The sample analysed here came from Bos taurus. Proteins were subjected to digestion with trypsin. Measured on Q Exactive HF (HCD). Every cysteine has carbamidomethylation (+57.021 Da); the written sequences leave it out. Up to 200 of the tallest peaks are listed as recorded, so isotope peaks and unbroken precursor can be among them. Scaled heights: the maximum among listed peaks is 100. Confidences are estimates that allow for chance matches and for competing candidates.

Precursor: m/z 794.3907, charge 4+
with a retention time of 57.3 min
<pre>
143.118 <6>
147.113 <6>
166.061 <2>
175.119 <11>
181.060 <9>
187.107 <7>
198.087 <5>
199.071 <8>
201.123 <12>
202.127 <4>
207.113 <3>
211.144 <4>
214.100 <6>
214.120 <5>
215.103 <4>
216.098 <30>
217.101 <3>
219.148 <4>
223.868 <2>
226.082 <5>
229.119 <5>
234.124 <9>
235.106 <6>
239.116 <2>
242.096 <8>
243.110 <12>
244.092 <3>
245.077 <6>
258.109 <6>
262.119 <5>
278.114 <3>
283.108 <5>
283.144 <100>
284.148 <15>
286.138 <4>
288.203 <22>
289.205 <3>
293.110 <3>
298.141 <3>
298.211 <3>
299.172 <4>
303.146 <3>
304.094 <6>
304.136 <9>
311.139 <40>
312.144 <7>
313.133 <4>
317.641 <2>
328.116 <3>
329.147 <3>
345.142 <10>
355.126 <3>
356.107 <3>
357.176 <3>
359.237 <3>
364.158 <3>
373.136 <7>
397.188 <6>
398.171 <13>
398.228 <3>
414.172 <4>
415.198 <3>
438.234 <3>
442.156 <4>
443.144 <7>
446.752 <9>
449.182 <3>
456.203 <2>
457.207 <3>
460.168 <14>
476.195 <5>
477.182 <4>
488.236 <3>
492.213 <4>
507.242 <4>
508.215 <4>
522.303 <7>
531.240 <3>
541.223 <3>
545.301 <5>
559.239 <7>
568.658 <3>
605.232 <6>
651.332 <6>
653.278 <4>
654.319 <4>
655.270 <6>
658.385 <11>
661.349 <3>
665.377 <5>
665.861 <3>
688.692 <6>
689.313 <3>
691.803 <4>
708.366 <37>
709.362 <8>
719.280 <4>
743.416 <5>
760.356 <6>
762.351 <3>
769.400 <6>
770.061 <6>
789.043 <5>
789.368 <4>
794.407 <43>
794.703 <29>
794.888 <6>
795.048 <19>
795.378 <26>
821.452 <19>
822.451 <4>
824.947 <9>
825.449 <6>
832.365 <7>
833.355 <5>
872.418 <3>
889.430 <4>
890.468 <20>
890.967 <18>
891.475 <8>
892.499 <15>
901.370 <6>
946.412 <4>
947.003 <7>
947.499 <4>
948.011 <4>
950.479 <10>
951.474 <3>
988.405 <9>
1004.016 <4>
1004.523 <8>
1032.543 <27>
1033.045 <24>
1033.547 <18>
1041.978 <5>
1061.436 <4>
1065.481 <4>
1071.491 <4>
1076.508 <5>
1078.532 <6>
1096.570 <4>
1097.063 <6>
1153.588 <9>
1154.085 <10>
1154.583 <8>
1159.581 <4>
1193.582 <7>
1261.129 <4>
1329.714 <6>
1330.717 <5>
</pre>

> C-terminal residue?
Arginine (R).

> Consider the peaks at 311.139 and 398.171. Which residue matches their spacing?
Gap: 87.032 | Match: serine (S) | Residue mass: 87.032

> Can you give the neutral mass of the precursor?
3173.534 Da, obtained as 4 × (m/z − 1.00728).

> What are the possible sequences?
YFSQEDVNQGNIMYRPPTAAPHLQEIR
Estimated confidence: 99%

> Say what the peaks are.
283.144 -> a2, 311.139 -> b2, 216.098 -> internal SQ, 1032.543 -> y18 2+, 1033.045 -> y18 2+ isotope, 288.203 -> y2, 890.468 -> y15 2+, 1033.547 -> y18 2+ 2nd isotope, 890.967 -> y15 2+ isotope, 892.499 -> y7, 284.148 -> a2 isotope, 460.168 -> internal SQED, 398.171 -> b3, 243.110 -> internal NQ, 175.119 -> y1, 658.385 -> y5, 1154.085 -> y20 2+ isotope, 345.142 -> internal SQE, 1153.588 -> y20 2+, 446.752 -> y7 2+, 824.947 -> y14 2+, 1154.583 -> y20 2+ 2nd isotope, 891.475 -> y15 2+ 2nd isotope, 1004.523 -> y17 2+ isotope, 312.144 -> b2 isotope, 373.136 -> internal QED, 947.003 -> y16 2+, 187.107 -> internal DV-CO, 655.270 -> b5, 769.400 -> y20 3+, 825.449 -> y14 2+ isotope, 235.106 -> internal FS, 1329.714 -> y12, 245.077 -> internal ED, 258.109 -> internal QE, 688.692 -> y18 3+, 1097.063 -> y19 2+ isotope, 198.087 -> internal SQ-H2O, 214.120 -> internal VN, 743.416 -> y13 2+, 665.377 -> y12 2+, 1330.717 -> y12 isotope, 545.301 -> y4, 947.499 -> y16 2+ isotope, 508.215 -> b4-H2O, 1004.016 -> y17 2+, 1096.570 -> y19 2+, 414.172 -> internal NQGN, 215.103 -> internal DV, 398.228 -> y6 2+, 438.234 -> y7-NH3 2+, 217.101 -> internal SQ isotope, 289.205 -> y2 isotope, 207.113 -> internal FS-CO, 355.126 -> internal QED-H2O, 329.147 -> internal DVN

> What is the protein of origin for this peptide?
Fraser extracellular matrix complex subunit 1 (FRAS1, F1N740), residues 1526 to 1552.

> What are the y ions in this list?
y1, y2, y4, y5, y6, y7, y12, y13, y14, y15, y16, y17, y18, y19 and y20.

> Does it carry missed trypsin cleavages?
No, none.